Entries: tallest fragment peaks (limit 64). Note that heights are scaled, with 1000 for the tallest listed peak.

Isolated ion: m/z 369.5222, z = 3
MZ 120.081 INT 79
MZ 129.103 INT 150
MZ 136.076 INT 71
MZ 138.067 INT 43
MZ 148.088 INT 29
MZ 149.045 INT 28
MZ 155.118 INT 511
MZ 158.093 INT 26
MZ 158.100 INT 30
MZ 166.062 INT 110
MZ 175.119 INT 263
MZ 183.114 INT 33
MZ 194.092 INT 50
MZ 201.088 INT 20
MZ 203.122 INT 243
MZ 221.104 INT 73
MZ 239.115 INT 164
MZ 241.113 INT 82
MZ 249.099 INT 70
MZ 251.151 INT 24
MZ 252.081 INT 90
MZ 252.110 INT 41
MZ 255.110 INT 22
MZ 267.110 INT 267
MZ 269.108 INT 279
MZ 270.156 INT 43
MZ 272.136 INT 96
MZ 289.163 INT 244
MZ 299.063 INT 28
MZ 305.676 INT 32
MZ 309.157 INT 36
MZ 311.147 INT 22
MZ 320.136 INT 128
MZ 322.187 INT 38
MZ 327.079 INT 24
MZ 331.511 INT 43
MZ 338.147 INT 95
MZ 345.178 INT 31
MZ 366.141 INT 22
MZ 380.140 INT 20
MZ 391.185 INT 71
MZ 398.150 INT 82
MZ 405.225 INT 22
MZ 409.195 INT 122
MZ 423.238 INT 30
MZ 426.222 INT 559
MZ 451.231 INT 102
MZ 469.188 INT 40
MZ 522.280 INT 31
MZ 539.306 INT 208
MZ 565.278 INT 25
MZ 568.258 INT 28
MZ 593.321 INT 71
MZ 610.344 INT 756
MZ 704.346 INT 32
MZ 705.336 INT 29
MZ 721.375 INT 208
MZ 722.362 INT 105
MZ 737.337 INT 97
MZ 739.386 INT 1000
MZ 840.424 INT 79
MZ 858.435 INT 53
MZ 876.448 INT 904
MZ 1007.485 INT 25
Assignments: 175.119 y1 | 289.163 y2 | 426.222 y3 | 539.306 y4 | 270.156 y4^2 | 610.344 y5 | 305.676 y5^2 | 739.386 y6 | 876.448 y7 | 1007.485 y8 | 568.258 b5 | 158.093 y1-NH3 | 272.136 y2-NH3 | 409.195 y3-NH3 | 522.280 y4-NH3 | 593.321 y5-NH3 | 721.375 y6-H2O | 722.362 y6-NH3 | 858.435 y7-H2O | 203.122 a2 | 201.088 int. EA | 239.115 int. HE-CO | 241.113 int. MH-CO | 249.099 int. HE-H2O | 251.151 int. LH | 252.110 int. HN | 267.110 int. HE | 269.108 int. MH | 320.136 int. HEA-H2O | 322.187 int. ALH | 338.147 int. HEA | 380.140 int. MHE-H2O | 398.150 int. MHE | 451.231 int. HEAL | 469.188 int. MHEA
Best match: VMHEALHNR
Confidence in the match: 99%
Elemental formula: C46H75N17O13S
Precursor mass error: -0.3 ppm
Intensity explained: 77%
Organism: Homo sapiens
Residues whose order the peaks leave open: none

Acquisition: Material from Homo sapiens was analysed. Sample details: material: lung tumor tissue; clinical group: non-small cell lung carcinoma; extract: MHC class I immunoprecipitation (W6/32), eluted peptides. Which protease was used? None; the peptides were measured undigested. Instrument: orbitrap.